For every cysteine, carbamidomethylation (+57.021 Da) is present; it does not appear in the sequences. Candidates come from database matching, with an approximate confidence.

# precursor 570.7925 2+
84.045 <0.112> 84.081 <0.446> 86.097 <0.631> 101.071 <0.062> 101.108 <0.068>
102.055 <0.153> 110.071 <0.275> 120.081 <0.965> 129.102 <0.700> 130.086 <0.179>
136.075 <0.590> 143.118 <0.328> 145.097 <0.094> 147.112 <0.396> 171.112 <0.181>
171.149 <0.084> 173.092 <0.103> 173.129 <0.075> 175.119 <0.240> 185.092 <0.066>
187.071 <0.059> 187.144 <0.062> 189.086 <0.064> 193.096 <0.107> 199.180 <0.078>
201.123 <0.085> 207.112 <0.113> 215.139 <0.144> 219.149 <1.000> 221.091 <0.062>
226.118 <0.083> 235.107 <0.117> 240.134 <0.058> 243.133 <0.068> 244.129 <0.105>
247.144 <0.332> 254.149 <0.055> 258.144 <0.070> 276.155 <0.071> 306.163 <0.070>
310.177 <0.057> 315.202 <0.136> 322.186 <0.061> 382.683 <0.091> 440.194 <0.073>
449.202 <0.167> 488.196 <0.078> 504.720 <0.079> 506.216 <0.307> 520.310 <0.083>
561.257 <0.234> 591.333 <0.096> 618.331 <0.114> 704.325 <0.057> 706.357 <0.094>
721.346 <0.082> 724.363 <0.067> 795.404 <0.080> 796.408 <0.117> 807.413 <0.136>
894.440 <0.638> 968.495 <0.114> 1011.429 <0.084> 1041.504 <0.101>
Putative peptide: VFSTDTTIEK [99%]
Mods: none | Chemical formula: C50H81N11O19 | Precursor error: -0.5 ppm | Bond coverage: 7 of 9
Assigned peaks:
imm. E-18	84.045
imm. K-17	84.081
imm. L/I	86.097
imm. K	101.108
imm. E	102.055
imm. F	120.081
y1-18	129.102
y1-17	130.086
y1	147.112
internal TI-28	187.144
internal ST	189.086
internal FS-28	207.112
internal TI	215.139
a2	219.149
internal FS	235.107
internal IE	243.133
b2	247.144
y2-18	258.144
y2	276.155
y5	591.333
y6	706.357
y7	807.413
y8	894.440
y9	1041.504

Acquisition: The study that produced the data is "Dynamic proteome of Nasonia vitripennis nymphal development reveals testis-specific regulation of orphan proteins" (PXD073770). The sample material stems from Nasonia vitripennis. The proteins had been digested by trypsin. Mass spectrometer used: Q Exactive HF.